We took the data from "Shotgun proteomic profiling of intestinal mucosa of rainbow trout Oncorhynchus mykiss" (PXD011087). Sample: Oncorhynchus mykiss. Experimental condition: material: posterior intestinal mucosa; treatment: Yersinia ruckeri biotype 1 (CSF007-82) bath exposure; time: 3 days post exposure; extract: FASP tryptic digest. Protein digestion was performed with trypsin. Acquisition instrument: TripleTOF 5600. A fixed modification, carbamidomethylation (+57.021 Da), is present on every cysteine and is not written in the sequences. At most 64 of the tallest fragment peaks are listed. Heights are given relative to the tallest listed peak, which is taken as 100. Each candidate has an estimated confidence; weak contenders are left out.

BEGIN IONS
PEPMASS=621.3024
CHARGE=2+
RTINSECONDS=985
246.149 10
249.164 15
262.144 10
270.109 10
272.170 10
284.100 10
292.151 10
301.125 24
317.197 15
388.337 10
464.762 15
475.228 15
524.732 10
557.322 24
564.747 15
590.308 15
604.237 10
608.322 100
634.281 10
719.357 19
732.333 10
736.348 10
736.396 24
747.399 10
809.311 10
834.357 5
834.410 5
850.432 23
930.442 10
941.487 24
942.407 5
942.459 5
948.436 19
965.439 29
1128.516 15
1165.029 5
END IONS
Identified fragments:
| m/z | ion |
|---|---|
| 249.164 | a2 |
| 317.197 | y3 |
| 608.322 | y6 |
| 634.281 | b5 |
| 719.357 | y7-17 |
| 736.396 | y7 |
| 850.432 | y8 |
| 948.436 | y9-17 |
| 965.439 | y9 |
| 1128.516 | y10 |
Candidates:
- IYDNQPGHAAR (99%)
Mods: none
Chemical formula: C53H80N18O17
Mass error: -3.7 ppm
Bonds covered: 6 of 10
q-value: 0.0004
Protein match: L-gulonate 3-dehydrogenase (cryl1, A0A8C7PT99)
Protein positions: 34-44
Protein's organism: Oncorhynchus mykiss
Observed mass: 1240.590 Da
Residues whose order the peaks leave open: P6-H8, A9-R11